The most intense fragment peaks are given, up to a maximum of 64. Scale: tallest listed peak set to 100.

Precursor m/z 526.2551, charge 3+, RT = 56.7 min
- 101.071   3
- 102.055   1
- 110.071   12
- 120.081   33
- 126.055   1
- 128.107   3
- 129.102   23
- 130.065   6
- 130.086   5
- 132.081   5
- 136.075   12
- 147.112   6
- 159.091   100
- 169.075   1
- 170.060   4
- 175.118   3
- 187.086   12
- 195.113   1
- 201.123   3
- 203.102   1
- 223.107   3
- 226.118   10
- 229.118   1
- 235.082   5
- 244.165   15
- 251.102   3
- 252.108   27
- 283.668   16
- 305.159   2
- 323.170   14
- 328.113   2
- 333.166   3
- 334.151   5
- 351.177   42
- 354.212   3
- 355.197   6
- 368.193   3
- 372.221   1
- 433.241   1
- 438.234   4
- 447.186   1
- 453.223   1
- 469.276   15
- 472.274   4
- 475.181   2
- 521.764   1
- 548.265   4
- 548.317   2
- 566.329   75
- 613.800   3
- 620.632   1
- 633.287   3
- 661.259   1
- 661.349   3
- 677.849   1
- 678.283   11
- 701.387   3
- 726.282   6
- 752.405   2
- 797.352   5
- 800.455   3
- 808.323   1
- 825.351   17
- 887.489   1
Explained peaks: y(1) 147.112, y(2) 244.165, y(3) 372.221, y(4) 469.276, y(5) 566.329, y(5)++ 283.668, y(6) 752.405, y(10)++ 613.800, b(2) 252.108, b(3) 351.177, b(6) 678.283, b(7) 825.351, y(1)-H2O 129.102, y(1)-NH3 130.086, y(3)-H2O 354.212, y(3)-NH3 355.197, y(6)-NH3++ 368.193, b(2)-NH3 235.082, b(3)-H2O 333.166, b(3)-NH3 334.151, b(6)-NH3 661.259, b(7)-NH3 808.323, a(7) 797.352, int. PP 195.113, int. PQ 226.118, int. PPQ 323.170, int. PDD 328.113, int. PDDF 475.181, immonium Q 101.071, immonium H 110.071, immonium F 120.081, immonium W 159.091
Peptide call: NHVPDDFWPPQPK
Confidence in the match: 99%
Not ruled out: nothing close
Modified residues: none | Explained intensity: 82% | Bond coverage: 9 of 12 | From protein: Protein flightless-1 homolog (Flii, Q9JJ28) | Observed mass: 1575.743 Da
Probable second peptide in the scan: KLEM(ox)DLKDLEAHIDTANK (4+, m/z 525.77): y(4) 433.241, y(5) 548.265, b(5) 633.287, y(6) 661.349

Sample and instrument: The specimen is from Mus musculus. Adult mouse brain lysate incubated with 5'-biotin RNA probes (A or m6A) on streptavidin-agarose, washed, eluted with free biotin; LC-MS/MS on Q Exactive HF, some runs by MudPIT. Cleaved with trypsin. Recorded on Q Exactive HF.